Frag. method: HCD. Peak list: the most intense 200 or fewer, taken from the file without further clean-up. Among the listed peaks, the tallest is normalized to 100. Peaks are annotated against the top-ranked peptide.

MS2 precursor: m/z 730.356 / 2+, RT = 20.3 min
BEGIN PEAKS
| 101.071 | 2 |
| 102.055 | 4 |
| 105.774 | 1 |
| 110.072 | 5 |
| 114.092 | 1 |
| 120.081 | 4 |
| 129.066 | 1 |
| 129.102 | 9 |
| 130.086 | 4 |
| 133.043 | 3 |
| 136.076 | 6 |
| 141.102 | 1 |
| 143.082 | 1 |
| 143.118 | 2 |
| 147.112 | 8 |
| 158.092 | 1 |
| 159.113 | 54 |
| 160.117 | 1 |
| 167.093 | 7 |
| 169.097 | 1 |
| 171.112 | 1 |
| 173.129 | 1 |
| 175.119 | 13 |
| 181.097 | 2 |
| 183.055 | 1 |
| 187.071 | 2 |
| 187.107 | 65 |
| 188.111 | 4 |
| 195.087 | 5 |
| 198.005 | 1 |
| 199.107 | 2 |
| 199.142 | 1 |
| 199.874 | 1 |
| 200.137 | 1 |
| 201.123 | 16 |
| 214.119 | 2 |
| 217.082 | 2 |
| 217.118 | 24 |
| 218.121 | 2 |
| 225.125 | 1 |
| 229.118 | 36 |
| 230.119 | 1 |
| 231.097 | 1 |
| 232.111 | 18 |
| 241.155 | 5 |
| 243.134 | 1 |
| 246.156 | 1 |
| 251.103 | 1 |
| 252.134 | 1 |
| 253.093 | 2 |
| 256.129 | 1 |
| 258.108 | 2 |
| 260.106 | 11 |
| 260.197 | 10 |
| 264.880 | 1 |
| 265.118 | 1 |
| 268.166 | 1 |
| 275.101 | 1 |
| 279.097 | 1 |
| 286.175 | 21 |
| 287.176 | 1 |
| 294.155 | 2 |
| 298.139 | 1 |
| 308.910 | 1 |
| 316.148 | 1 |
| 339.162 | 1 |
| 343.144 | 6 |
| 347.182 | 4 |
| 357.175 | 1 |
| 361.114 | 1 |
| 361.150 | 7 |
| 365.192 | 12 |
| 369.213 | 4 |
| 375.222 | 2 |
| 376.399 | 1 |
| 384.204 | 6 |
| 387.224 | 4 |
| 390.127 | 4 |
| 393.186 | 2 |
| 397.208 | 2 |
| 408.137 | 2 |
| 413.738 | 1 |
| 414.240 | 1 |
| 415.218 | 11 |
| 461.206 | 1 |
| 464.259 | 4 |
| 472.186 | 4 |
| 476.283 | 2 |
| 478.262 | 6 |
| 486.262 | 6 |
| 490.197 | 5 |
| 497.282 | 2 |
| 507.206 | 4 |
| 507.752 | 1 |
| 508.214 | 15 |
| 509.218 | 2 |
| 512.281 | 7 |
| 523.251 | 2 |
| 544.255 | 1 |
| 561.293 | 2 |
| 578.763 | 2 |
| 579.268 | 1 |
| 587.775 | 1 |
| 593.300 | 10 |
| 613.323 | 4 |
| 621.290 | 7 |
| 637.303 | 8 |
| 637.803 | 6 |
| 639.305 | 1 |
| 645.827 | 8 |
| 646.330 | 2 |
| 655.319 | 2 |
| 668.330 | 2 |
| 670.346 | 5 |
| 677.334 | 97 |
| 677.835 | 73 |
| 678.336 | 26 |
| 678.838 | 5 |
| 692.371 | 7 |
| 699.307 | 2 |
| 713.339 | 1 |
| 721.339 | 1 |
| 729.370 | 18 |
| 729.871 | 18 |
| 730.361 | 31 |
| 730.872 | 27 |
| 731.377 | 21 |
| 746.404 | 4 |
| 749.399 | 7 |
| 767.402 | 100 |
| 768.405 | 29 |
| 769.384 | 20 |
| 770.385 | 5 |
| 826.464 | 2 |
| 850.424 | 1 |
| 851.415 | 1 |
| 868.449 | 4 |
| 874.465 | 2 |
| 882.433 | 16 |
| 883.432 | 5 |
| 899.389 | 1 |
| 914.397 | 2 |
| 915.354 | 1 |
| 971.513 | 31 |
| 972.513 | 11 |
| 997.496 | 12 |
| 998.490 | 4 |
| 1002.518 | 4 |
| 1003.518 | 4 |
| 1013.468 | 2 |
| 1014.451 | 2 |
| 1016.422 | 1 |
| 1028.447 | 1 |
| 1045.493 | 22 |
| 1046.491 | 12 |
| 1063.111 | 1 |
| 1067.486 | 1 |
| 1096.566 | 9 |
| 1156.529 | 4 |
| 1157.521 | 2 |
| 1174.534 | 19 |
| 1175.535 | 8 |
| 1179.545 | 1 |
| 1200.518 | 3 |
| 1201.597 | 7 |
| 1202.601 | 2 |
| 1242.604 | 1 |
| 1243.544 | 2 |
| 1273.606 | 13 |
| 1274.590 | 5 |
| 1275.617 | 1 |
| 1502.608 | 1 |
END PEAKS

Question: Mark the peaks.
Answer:
147.112,y1
260.197,y2
375.222,y3
512.281,y4
613.323,y5
670.346,y6
767.402,y7
384.204,y7++
882.433,y8
1045.493,y9
523.251,y9++
1174.534,y10
587.775,y10++
1273.606,y11
637.303,y11++
187.107,b2
286.175,b3
415.218,b4
1200.518,b11
129.102,y1-H2O
130.086,y1-NH3
749.399,y7-H2O
1156.529,y10-H2O
578.763,y10-H2O++
169.097,b2-H2O
268.166,b3-H2O
397.208,b4-H2O
1067.486,b10-H2O
159.113,a2
387.224,a4
199.142,VV internal
201.123,VE-CO internal
229.118,VE internal
251.103,YD-CO internal
253.093,HD internal
256.129,PGT internal
279.097,YD internal
390.127,EYD-H2O internal
393.186,PGTH internal
408.137,EYD internal
507.206,VEYD internal
508.214,PGTHD internal
102.055,immonium E
110.072,immonium H
136.076,immonium Y
160.117,a2 M+1
188.111,b2 M+1
230.119,VE internal M+1
287.176,b3 M+1
509.218,PGTHD internal M+1
579.268,y10-H2O++ M+1
637.803,y11++ M+1
768.405,y7 M+1
883.432,y8 M+1
1046.491,y9 M+1
1175.535,y10 M+1

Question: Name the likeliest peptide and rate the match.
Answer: SVVEYDPGTHDLK, 0.99

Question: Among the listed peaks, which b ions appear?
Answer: b2, b3, b4 and b11.

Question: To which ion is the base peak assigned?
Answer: m/z 767.402 corresponds to y7, i.e. the last 7 residues (PGTHDLK), charge 1+.

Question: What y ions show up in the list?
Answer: y1, y2, y3, y4, y5, y6, y7, y8, y9, y10 and y11.